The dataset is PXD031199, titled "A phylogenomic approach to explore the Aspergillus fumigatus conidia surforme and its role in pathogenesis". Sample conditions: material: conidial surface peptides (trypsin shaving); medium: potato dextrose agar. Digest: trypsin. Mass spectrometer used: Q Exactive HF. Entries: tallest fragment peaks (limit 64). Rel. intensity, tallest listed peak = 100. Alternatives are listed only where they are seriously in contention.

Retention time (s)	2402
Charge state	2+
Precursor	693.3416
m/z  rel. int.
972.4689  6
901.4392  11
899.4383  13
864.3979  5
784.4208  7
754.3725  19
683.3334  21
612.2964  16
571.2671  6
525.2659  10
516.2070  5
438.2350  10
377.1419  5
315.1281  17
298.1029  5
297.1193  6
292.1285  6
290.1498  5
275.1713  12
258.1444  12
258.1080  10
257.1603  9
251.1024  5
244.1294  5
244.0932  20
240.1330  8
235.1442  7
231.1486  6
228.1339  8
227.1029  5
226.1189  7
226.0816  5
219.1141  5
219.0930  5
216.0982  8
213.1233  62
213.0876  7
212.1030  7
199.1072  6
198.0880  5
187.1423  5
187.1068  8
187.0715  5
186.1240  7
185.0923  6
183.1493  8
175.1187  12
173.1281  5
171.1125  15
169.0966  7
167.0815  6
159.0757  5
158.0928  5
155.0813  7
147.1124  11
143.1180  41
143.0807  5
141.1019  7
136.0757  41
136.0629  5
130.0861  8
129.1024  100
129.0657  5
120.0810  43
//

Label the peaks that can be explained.
y1 at 147.1124, y2 at 275.1713, y3 at 438.2350, y4 at 525.2659, y5 at 612.2964, y6 at 683.3334, y7 at 754.3725, y8 at 901.4392, y9 at 972.4689, b2 at 171.1125, y1-H2O at 129.1024, y1-NH3 at 130.0861, y2-H2O at 257.1603, y2-NH3 at 258.1444, a2 at 143.1180, int AFA at 290.1498, int QDA at 315.1281, imm F at 120.0810, imm Y at 136.0757

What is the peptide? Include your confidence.
AVQDAFAASSYQK
Posterior probability: 0.99

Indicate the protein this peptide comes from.
acetyl-CoA C-acyltransferase (IFM60648_00245, A0ABQ0ZQZ6, Aspergillus lentulus), residues 194 to 206; number of other genes with the same peptide: 4.